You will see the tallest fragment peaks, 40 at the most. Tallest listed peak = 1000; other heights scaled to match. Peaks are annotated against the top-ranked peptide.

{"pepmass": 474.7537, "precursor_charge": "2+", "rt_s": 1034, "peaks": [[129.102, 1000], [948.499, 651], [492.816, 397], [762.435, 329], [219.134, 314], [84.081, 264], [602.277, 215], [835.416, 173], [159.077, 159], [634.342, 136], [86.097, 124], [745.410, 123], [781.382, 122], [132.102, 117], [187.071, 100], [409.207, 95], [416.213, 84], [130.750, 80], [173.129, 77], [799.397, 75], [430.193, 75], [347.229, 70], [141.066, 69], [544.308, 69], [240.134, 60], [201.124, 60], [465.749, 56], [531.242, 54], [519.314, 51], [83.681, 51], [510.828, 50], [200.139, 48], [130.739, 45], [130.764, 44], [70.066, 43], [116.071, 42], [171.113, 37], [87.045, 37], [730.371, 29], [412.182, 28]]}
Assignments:
immonium K-NH3: 84.081
immonium L/I: 86.097
y1: 132.102
a2: 159.077
b2: 187.071
y2-H2O: 201.124
y2: 219.134
y3: 347.229
b8^2+: 409.207
b4-H2O: 412.182
internal KDTA: 416.213
b4: 430.193
precursor-H2O^2+: 465.749
y5: 519.314
b5: 531.242
b6: 602.277
y6: 634.342
b7: 730.371
y7-NH3: 745.410
y7: 762.435
b8-H2O: 799.397
precursor: 948.499
Interpretation: GEKDTAKSL (prob. 99%)
Modified residues: none | Elemental formula: C39H69N11O16 | Intensity explained: 57% | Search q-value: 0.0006 | Protein's organism: Homo sapiens | Order not shown by the fragments: G1-E2

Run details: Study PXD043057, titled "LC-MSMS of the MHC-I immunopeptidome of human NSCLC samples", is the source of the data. Source organism: Homo sapiens. Sample details: material: lung tumor tissue; clinical group: non-small cell lung carcinoma; extract: MHC class I immunoprecipitation (W6/32), eluted peptides. Was there a digestion step? No, the peptides were measured without protease treatment. Mass spectrometer: orbitrap.